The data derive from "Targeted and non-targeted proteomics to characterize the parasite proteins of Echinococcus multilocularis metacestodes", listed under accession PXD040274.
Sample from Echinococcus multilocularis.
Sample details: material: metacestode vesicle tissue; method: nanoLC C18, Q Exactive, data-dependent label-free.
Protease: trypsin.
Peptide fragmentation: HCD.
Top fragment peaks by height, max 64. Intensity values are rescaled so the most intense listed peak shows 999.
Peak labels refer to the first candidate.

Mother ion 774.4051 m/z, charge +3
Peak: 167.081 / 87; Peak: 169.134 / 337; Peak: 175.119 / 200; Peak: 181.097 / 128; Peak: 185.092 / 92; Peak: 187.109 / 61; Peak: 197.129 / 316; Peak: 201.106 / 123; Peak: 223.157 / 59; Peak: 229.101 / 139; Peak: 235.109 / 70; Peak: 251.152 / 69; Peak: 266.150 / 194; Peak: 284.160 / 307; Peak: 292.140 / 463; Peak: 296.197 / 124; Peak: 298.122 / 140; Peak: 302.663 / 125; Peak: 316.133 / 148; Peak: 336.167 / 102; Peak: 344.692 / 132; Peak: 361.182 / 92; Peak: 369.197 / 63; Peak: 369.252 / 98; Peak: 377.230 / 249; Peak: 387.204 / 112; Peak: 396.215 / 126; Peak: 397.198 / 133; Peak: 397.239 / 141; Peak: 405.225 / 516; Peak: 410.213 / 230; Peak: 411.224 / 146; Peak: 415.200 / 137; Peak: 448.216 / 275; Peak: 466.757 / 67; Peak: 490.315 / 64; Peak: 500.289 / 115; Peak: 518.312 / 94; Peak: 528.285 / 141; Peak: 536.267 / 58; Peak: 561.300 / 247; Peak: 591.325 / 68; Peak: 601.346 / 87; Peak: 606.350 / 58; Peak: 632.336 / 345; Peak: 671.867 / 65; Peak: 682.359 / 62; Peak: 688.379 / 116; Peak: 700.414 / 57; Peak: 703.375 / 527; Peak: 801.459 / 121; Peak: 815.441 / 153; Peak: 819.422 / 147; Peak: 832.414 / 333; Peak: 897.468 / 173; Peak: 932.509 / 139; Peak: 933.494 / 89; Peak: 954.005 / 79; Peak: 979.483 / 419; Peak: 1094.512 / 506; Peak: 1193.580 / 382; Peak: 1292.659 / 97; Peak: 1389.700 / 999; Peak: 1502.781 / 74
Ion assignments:
y1+ +R	175.119
y3+ +GE	361.182
y3++	181.097
y4+ +S	448.216
y5+ +L	561.300
y6+ +A	632.336
y7+ +A	703.375
y8+ +E	832.414
y9+ +F	979.483
y10+ +D	1094.512
y11+ +V	1193.580
y12+ +V	1292.659
y13+ +P	1389.700
y14+ +L	1502.781
y17++ +PGH	897.468
y18++ +I	954.005
b2+ +MP	229.101
b3+ +S	316.133
b4+ +V	415.200
b5+ +I	528.285
b7+ +PG	682.359
b8+ +H	819.422
b8++	410.213
b9+ +L	932.509
b9++	466.757
b13++	671.867
b3-H2O+	298.122
a2+	201.106
a4+	387.204
a5+	500.289
PS-H2O internal	167.081
PV-CO internal	169.134
PS internal	185.092
SV internal	187.109
PV internal	197.129
HL-CO internal	223.157
HL internal	251.152
PSV-H2O internal	266.150
PSV internal	284.160
PGH internal	292.140
PVV internal	296.197
IPGH internal	405.225
PVVD internal	411.224
PGHLPV internal	601.346
Top hit: MPSVIPGHLPVVDFEAALSGER (prob. 0.99)
Mods: none; Formula: C104H165N27O31S; Cleavages seen: 18 of 21; Protein match: Lipase maturation factor (EmuJ_000995800, A0A068YFY9); Position in protein: 467-488; Precursor neutral mass: 2320.193 Da; Order not fixed by the main ion series: M1-P2, P6-G7, G20-E21